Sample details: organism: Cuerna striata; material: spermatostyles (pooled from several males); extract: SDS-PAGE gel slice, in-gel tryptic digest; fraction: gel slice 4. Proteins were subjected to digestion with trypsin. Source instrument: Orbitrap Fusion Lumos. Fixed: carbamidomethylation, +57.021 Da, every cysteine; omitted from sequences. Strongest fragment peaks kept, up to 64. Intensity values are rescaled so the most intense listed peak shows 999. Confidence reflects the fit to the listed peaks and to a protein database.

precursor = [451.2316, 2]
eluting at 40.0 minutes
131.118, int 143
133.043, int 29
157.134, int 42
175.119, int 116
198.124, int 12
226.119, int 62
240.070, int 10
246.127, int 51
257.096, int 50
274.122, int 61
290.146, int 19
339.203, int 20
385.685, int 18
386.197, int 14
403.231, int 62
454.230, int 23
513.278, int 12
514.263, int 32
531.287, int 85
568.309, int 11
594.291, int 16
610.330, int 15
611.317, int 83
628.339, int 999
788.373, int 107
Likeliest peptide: ICPQLDR
Confidence in the match: confident, 99%
Mods: only the fixed ones
Elemental formula: C37H64N12O12S
Mass error: -0.1 ppm
Explained intensity: 86%
Bonds covered: 6 of 6
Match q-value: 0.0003
Protein match: Uncharacterized protein (g.17744, A0A1B6F1K6)
Order not fixed by the main ion series: none
Assignments: y1+ = 175.12 | y2+ = 290.15 | y3+ = 403.23 | y4+ = 531.29 | y5+ = 628.34 | y6+ = 788.37 | b2+ = 274.12 | y4-H2O+ = 513.28 | y4-NH3+ = 514.26 | y5-H2O+ = 610.33 | y5-NH3+ = 611.32 | y6-H2O++ = 385.69 | a2+ = 246.13 | int. PQ-CO = 198.12 | int. PQ = 226.12 | int. PQL = 339.20 | int. PQLD = 454.23 | Imm-C(cam) = 133.04